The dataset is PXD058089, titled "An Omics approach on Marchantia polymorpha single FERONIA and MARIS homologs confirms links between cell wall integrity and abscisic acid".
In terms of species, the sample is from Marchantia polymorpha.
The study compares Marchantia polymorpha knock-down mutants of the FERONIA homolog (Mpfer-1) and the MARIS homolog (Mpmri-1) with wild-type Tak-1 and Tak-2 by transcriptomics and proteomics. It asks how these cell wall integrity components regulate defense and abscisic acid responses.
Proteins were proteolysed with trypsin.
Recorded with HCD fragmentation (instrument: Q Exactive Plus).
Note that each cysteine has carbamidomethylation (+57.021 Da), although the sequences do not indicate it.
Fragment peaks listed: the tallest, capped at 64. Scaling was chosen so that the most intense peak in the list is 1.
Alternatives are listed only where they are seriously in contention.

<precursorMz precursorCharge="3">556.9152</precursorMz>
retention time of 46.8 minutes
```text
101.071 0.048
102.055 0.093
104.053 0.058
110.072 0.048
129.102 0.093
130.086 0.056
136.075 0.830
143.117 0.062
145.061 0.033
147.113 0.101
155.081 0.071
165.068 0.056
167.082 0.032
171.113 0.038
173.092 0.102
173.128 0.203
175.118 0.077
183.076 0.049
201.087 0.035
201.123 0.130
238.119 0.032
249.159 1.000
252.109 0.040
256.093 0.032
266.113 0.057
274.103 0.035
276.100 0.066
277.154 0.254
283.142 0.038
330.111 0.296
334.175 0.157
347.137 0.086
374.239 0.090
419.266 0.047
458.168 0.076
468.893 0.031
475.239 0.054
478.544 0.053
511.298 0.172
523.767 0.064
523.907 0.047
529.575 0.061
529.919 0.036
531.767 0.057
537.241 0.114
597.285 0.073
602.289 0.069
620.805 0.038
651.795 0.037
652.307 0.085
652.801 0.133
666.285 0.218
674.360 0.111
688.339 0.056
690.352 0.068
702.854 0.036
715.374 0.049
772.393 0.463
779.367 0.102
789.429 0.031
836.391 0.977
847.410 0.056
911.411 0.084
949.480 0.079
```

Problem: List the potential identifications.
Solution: EAM[+15.9949]QM[+15.9949]GSEVYHNLK
Probability correct: 99%
Runners-up: n/a

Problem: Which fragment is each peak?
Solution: [(101.071, "Q immonium"), (102.055, "a1"), (104.053, "M immonium"), (110.072, "H immonium"), (129.102, "y1-H2O"), (130.086, "y1-NH3"), (136.075, "Y immonium"), (147.113, "y1"), (173.092, "a2"), (183.076, "b2-H2O"), (201.087, "b2"), (256.093, "internal-GSE-H2O"), (274.103, "internal-GSE"), (330.111, "b3-H2O"), (347.137, "internal-AM[+15.9949]Q"), (374.239, "y3"), (458.168, "b4-H2O"), (511.298, "y4"), (523.767, "y9(2+)"), (597.285, "y10(2+)"), (652.307, "y11-H2O(2+)"), (652.801, "y11-NH3(2+)"), (674.360, "y5")]